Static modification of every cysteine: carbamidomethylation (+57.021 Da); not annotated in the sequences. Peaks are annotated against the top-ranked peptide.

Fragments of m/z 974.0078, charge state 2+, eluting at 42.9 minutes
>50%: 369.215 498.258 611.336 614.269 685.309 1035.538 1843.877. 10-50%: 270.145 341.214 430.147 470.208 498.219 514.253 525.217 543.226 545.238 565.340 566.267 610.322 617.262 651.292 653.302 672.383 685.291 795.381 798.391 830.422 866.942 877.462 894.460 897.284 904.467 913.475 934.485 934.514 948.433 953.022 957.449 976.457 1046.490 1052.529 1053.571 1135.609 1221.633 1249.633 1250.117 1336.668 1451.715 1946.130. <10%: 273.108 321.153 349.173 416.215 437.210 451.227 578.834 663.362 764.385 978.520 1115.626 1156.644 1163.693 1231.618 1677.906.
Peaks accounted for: y(3) = 349.173, y(6) = 651.292, y(7) = 764.385, y(8) = 877.462, y(9) = 934.485, y(10) = 1035.538, y(12) = 1221.633, y(13) = 1336.668, b(2) = 270.145, b(3) = 369.215, b(4) = 498.258, b(5) = 611.336, y(16)-H2O²⁺ = 830.422, b(7)-H2O = 795.381, b(8)-H2O = 894.460, b(10)-H2O = 1052.529, a(3) = 341.214, internal LSQS = 416.215
Likeliest peptide: [Formyl]-LQVELDSVTGLLSQSDSK
Assignment confidence: fairly high
Other possibilities: none
Formula: C82H139N21O33; Monoisotopic mass: 1945.9844 Da; Precursor error: +8.5 ppm; Intensity explained: 43%; Backbone bonds with an ion: 11 of 17; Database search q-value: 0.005; Taxon: Mus musculus; Precursor neutral mass: 1946.001 Da

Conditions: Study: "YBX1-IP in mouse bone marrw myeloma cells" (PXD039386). Sample species: Mus musculus. Protein digestion was performed with trypsin. Note that the data were acquired on Q Exactive HF with CID fragmentation.